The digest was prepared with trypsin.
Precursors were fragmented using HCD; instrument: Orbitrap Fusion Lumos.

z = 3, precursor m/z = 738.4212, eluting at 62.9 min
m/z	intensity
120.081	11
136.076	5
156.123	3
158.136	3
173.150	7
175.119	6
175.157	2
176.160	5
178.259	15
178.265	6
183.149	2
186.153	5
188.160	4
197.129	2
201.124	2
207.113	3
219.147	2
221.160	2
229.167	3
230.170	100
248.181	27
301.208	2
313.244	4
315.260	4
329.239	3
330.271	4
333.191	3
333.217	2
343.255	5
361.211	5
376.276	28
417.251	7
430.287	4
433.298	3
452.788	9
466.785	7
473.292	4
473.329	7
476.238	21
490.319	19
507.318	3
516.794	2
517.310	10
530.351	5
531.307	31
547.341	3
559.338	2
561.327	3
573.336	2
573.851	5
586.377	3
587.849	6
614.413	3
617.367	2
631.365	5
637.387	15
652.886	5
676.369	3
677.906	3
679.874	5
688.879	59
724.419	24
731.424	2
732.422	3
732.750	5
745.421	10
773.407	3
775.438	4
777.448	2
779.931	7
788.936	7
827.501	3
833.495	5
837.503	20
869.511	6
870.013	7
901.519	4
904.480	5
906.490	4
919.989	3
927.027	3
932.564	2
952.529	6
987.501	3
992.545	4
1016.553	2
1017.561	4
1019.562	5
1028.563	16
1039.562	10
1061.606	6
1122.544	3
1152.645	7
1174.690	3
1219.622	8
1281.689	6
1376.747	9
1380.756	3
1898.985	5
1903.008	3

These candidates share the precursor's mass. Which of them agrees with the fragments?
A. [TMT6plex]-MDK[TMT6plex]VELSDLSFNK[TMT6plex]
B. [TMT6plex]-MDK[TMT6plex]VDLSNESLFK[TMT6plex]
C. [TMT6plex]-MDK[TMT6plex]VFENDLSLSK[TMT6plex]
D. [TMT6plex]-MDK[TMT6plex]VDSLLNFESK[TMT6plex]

Option A.

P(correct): 99%
Fragment annotation:
230.170	intact tag
688.879	b8^2
531.307	b5^2
376.276	y1
724.419	y4
476.238	b2
837.503	y5
490.319	y2
637.387	y3
120.081	F immonium
1039.562	y7
745.421	b9^2
1376.747	b8
466.785	b4^2
1152.645	y8
870.013	y11^2 isotope
417.251	b3^2
779.931	b10-H2O^2
788.936	b10^2
587.849	b6^2
1281.689	y9
952.529	y6
1061.606	b5
869.511	y11^2
631.365	b7^2
361.211	b1
679.874	b8-H2O^2
732.750	precursor-NH3^3
833.495	b3
473.292	y2-NH3
1380.756	y10
732.422	precursor-H2O^3
586.377	K[TMT6plex]VE internal
1174.690	b6
927.027	y12^2
932.564	b4
333.217	a1
201.124	LS internal